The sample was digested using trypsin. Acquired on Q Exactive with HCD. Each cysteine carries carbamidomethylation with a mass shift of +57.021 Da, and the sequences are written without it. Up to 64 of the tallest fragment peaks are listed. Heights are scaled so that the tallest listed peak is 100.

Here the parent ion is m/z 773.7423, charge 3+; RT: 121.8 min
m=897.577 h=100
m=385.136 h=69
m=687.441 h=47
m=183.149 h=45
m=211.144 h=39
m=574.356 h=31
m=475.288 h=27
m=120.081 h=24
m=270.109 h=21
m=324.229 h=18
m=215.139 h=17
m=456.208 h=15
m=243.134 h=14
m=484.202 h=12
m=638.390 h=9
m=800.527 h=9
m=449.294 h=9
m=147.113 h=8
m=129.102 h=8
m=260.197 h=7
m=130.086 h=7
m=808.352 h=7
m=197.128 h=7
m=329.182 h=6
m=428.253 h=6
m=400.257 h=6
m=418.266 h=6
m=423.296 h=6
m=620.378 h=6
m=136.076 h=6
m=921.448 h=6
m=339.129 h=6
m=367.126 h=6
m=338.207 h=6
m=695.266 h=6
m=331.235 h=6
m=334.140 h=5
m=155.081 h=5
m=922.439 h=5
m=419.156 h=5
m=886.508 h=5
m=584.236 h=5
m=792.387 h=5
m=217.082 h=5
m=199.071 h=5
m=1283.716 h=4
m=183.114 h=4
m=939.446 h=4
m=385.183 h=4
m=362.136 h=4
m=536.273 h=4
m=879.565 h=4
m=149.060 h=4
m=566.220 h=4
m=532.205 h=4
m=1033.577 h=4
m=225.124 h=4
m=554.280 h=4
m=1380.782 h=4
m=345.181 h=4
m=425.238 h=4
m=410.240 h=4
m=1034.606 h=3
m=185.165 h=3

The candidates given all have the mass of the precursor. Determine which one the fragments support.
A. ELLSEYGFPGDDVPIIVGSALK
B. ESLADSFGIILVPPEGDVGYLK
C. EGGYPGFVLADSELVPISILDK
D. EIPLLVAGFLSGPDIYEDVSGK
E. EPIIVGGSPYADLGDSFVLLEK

Best fit: A
Compare the matched b and y ions: 14 for A, 3 for B, 1 for C, 3 for D and 1 for E.

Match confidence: 99%
Peak labels:
immonium F 120.081
y1-H2O 129.102
y1-NH3 130.086
immonium Y 136.076
y1 147.113
internal-PG 155.081
internal-PI-CO 183.149
internal-VP 197.128
internal-SE-H2O 199.071
internal-PI 211.144
a2 215.139
internal-SE 217.082
b2-H2O 225.124
b2 243.134
y2 260.197
internal-PGD 270.109
internal-PII 324.229
internal-GSAL 329.182
y3 331.235
b3-H2O 338.207
internal-PGDD 385.136
y4-H2O 400.257
y4 418.266
internal-VPII 423.296
b4-H2O 425.238
y9^2 449.294
y5 475.288
internal-PGDDV 484.202
b5-H2O 554.280
y6 574.356
y7 687.441
y8 800.527
y9-H2O 879.565
y9 897.577
b8 939.446
y13 1283.716
y14 1380.782